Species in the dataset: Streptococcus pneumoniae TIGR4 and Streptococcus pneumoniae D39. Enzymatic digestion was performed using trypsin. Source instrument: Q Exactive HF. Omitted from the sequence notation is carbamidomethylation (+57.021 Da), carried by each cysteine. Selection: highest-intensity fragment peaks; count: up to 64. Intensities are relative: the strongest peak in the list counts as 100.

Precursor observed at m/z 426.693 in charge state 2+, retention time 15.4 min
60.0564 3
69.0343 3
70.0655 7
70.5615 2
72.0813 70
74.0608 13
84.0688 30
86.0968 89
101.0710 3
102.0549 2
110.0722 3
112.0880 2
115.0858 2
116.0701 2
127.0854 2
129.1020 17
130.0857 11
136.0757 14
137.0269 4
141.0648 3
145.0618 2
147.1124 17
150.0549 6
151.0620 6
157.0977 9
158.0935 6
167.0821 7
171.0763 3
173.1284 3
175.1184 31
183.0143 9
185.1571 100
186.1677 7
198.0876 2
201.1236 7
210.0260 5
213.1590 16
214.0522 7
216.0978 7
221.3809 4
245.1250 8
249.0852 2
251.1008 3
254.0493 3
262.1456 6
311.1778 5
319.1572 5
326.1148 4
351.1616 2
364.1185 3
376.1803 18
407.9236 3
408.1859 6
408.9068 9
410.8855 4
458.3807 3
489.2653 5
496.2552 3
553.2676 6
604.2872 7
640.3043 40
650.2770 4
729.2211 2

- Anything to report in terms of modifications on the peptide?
  Yes, the peptide is modified: oxidation on M2.

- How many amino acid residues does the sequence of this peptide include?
  A total of 8 residues.

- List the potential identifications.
  TM[Oxidation]DIGGDK (confidence 99%)

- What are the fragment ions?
    147.1124 y(1)+ +K
  319.1572 y(3)+ +GD
  376.1803 y(4)+ +G
  489.2653 y(5)+ +I
  604.2872 y(6)+ +D
  364.1185 b(3)+ +TM[Oxidation]D
  129.1020 y(1)-H2O+
  130.0857 y(1)-NH3+
  74.0608 a(1)+
  86.0968 imm. L/I